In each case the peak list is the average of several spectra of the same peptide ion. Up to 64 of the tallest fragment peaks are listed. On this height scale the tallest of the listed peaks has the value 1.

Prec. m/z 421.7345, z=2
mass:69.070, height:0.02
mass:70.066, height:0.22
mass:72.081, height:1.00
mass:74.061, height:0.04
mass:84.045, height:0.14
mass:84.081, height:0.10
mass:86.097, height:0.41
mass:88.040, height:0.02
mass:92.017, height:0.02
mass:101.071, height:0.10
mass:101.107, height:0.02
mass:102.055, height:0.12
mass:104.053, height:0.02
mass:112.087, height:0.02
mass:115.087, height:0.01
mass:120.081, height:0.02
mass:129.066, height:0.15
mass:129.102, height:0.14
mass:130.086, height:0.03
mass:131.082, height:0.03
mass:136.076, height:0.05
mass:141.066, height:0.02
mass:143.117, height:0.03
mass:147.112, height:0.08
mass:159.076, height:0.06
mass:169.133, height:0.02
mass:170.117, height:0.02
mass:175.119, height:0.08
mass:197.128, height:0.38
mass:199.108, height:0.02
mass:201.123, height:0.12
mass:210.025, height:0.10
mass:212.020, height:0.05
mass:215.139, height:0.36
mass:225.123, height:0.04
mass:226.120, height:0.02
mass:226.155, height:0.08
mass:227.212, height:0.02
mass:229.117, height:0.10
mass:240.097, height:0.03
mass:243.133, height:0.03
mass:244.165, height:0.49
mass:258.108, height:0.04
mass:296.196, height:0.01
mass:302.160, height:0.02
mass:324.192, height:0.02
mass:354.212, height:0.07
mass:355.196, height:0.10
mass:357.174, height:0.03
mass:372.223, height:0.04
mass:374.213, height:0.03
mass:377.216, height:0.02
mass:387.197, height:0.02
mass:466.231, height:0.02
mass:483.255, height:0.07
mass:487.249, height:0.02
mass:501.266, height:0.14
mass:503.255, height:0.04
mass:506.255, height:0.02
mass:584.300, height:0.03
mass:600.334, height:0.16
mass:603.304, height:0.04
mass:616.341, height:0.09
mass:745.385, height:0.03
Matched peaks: 147.112 [y1]; 244.165 [y2]; 372.223 [y3]; 501.266 [y4]; 600.334 [y5]; 243.133 [b2]; 129.102 [y1-H2O]; 130.086 [y1-NH3]; 226.155 [y2-H2O]; 354.212 [y3-H2O]; 355.196 [y3-NH3]; 483.255 [y4-H2O]; 225.123 [b2-H2O]; 324.192 [b3-H2O]; 102.055 [a1]; 215.139 [a2]; 201.123 [int VE-CO]; 226.120 [int QP]; 229.117 [int VE]; 240.097 [int EQ-H2O]; 258.108 [int EQ]; 357.174 [int VEQ]; 70.066 [imm P]; 72.081 [imm V]; 84.045 [imm E-H2O]; 84.081 [imm K-NH3]; 86.097 [imm L/I]; 101.071 [imm Q]; 101.107 [imm K]
Best match: EIVEQPK - very high, 99%
Theoretical neutral mass: 841.4545 Da
Matched intensity: 73%
Residues the ladder does not order: E1-I2

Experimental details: Sample from Mus musculus. Fragmentation | HCD.